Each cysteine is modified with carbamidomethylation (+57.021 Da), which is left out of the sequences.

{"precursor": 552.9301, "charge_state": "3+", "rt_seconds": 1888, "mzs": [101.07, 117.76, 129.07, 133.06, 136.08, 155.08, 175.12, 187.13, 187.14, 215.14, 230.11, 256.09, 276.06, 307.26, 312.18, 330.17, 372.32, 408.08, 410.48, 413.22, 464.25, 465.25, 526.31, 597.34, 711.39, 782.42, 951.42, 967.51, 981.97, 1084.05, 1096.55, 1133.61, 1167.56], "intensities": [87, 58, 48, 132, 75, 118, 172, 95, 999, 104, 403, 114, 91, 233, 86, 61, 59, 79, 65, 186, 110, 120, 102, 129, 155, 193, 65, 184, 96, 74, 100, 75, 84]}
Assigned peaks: 175.12: y1 +R; 312.18: y2 +H; 413.22: y3 +T; 526.31: y4 +I; 597.34: y5 +A; 711.39: y6 +N; 782.42: y7 +A; 967.51: y9 +GQ; 1096.55: y10 +E; 215.14: b2 +TL; 330.17: b3 +D; 187.14: a2; 276.06: internal-DC; 101.07: imm Q
Top hit: TLDCAEGQANAITHR (firm)
Modified residues: only the fixed ones
Elemental formula: C66H109N23O25S
Calculated mass: 1655.7686 Da
Error: -0.1 ppm
Bond coverage: 11 of 14
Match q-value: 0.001
Measured neutral mass: 1655.768 Da
Order not fixed by the main ion series: T1-L2, C4-A5, G7-Q8

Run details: The sample was taken from Ixodes ricinus. Sample conditions: material: whole tick protein extract (pooled ticks). Digestion of the proteins employed trypsin. Fragmentation was carried out by HCD, with Q Exactive HF as the instrument.